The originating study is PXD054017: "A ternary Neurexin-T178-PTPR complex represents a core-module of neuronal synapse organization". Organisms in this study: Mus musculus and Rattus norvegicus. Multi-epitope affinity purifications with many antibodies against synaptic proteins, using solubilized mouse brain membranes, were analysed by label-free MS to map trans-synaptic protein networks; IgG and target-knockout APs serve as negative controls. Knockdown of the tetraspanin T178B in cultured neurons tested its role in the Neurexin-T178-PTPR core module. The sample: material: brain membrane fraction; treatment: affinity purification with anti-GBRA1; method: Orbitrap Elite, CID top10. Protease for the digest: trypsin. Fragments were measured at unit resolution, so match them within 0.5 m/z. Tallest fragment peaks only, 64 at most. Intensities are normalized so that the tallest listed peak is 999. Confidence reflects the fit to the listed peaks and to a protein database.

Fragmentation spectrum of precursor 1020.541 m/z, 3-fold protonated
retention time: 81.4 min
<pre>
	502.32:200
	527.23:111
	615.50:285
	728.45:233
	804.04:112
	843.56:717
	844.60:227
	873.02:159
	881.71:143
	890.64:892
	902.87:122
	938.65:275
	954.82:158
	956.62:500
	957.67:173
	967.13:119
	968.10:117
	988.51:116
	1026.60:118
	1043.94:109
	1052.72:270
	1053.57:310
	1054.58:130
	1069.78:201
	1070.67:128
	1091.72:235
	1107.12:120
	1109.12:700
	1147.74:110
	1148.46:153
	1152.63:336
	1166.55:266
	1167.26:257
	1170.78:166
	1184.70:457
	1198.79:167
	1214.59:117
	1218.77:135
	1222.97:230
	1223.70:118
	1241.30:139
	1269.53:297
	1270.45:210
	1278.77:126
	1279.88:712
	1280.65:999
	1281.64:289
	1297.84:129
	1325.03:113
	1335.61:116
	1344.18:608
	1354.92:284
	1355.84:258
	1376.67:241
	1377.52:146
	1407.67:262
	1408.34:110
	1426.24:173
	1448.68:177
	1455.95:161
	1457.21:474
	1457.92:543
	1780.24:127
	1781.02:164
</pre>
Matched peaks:
ion	m/z
y4	502.32
y5	615.50
y7	843.56
y8	956.62
y9	1069.78
y10	1184.70
y11	1297.84
y12	1354.92
y13	1455.95
y16^2	890.64
y17^2	954.82
y22^2	1241.30
y25^2	1376.67
y26^2	1426.24
b10	1053.57
b10^2	527.23
b11	1152.63
b12	1280.65
b21^2	1109.12
b22^2	1166.55
b24^2	1279.88
b25^2	1344.18
b26^2	1407.67
b27^2	1457.21
b17-H2O^2	873.02
y6 or y13^2	728.45
b18^2 or y8-H2O	938.65
b20^2 or y9-NH3	1052.72
y7 M+1	844.60
y8 M+1	957.67
b10 M+1	1054.58
y9 M+1	1070.67
b12 M+1	1281.64
y12 M+1	1355.84
Match: AHVTLGC(+57.02)AAD(+57.02)VQPVQTGLDLLDILQQVK 0.45; or AH(+57.02)VTLGC(+57.02)AADVQPVQTGLDLLDILQQVK 0.20; or none of these 0.35
The fragments leave the site open.
Measured neutral mass: 3058.601 Da